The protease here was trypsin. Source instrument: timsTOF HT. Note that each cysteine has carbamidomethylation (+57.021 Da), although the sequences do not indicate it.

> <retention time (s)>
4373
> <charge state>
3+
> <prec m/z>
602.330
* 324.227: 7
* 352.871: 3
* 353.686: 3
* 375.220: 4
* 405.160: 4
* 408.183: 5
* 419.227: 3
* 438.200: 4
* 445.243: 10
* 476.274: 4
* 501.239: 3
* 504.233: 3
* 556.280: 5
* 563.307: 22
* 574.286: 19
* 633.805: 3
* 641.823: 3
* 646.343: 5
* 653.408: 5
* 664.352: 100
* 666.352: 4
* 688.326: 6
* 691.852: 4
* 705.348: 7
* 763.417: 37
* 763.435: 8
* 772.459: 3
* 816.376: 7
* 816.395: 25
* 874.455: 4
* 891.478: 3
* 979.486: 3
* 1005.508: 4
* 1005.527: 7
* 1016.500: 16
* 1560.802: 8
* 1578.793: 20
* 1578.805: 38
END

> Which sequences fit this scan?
{"LLPVTFEGGQVTSTDLK": 0.99}

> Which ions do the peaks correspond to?
b(3): 324.227
y(3): 375.220
int. TSTD: 405.160
int. PVTF: 445.243
y(4): 476.274
y(5): 563.307
int. PVTFE: 574.286
y(6)-H2O: 646.343
b(6)-H2O: 653.408
y(6): 664.352
y(13)^2+: 691.852
y(7): 763.417
y(8)-NH3: 874.455
y(8): 891.478
y(10): 1005.527
y(15)-H2O: 1560.802
y(15): 1578.805

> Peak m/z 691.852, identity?
For m/z 691.852, the assignment is y(13)^2+: the last 13 residues (TFEGGQVTSTDLK), charge 2+.

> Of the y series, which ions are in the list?
y3, y4, y5, y6, y7, y8, y10, y13 and y15.